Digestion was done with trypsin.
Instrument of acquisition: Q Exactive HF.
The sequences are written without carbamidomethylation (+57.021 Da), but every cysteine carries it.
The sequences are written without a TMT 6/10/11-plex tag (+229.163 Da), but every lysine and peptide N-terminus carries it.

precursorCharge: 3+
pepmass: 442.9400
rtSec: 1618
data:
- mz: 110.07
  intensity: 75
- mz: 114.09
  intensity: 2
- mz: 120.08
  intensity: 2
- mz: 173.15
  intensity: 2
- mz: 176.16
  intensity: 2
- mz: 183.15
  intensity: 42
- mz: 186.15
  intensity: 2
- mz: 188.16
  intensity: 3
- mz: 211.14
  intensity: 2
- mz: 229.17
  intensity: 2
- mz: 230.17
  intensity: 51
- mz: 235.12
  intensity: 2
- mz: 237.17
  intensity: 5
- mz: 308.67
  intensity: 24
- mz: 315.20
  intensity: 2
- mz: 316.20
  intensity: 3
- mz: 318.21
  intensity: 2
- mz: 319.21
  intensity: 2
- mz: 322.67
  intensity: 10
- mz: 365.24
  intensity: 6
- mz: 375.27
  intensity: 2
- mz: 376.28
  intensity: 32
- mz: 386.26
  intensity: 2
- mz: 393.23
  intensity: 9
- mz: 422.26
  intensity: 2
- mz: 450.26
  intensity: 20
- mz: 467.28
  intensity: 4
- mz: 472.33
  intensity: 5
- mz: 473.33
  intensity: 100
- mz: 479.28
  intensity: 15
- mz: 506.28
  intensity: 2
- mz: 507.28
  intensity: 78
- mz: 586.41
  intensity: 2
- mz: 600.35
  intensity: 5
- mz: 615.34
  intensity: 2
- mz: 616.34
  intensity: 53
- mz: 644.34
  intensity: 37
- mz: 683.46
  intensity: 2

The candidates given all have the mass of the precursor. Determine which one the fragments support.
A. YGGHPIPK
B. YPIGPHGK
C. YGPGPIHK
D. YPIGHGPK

Choice A (YGGHPIPK).

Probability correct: 0.99
What each peak is: 110.07 Imm-H, 183.15 int(PI-CO), 211.14 int(PI), 230.17 whole tag, 235.12 int(HP), 237.17 y2++, 322.67 b4++, 365.24 a1, 376.28 y1, 393.23 b1, 422.26 a2, 450.26 b2, 473.33 y2, 479.28 a3, 507.28 b3, 586.41 y3, 616.34 a4, 644.34 b4, 683.46 y4